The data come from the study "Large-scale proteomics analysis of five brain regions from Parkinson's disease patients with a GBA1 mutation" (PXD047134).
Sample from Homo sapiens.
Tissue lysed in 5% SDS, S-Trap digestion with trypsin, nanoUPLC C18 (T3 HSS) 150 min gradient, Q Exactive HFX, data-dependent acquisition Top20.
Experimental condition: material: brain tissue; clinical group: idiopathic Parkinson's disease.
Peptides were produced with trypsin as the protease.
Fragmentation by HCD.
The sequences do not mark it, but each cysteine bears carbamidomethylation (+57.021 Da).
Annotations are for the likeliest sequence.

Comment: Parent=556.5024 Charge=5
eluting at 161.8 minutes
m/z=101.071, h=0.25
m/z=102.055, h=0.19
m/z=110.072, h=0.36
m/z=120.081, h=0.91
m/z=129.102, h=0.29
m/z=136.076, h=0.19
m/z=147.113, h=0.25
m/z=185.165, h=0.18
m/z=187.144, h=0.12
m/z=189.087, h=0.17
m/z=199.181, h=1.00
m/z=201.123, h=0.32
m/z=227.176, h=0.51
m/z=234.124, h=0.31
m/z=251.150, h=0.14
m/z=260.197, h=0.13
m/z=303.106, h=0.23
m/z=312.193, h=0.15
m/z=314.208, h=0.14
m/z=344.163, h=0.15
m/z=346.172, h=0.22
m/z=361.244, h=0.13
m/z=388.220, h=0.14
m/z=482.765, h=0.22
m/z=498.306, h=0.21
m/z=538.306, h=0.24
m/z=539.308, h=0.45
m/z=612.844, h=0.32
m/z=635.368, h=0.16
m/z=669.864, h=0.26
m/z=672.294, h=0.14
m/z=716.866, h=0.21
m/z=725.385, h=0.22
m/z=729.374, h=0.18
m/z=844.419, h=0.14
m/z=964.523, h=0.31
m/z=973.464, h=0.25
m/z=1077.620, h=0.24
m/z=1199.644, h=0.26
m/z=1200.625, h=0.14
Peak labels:
  147.113 y1 +K
  260.197 y2 +L
  361.244 y3 +T
  498.306 y4 +H
  635.368 y5 +H
  964.523 y8 +DTL
  482.765 y8(2+)
  1077.620 y9 +I
  539.308 y9(2+)
  612.844 y10(2+) +F
  669.864 y11(2+) +N
  227.176 b2 +II
  314.208 b3 +S
  1199.644 b11
  129.102 y1-H2O
  725.385 y12-NH3(2+)
  1200.625 b21-H2O(2+)
  199.181 a2
  189.087 ST internal
  201.123 IS internal
  251.150 LH internal
  101.071 imm(Q)
  102.055 imm(E)
  110.072 imm(H)
  120.081 imm(F)
Proposed sequence: IISTLANKNDEIQNFIDTLHHTLK [near certain, 99%]
Modifications: none; Mass error: +1.6 ppm; Explained intensity: 73%; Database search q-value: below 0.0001; From protein: FSD1-like protein (FSD1L, Q9BXM9); Measured neutral mass: 2777.476 Da; Residues whose order the peaks leave open: T4-E11, I12-Q13, D17-L19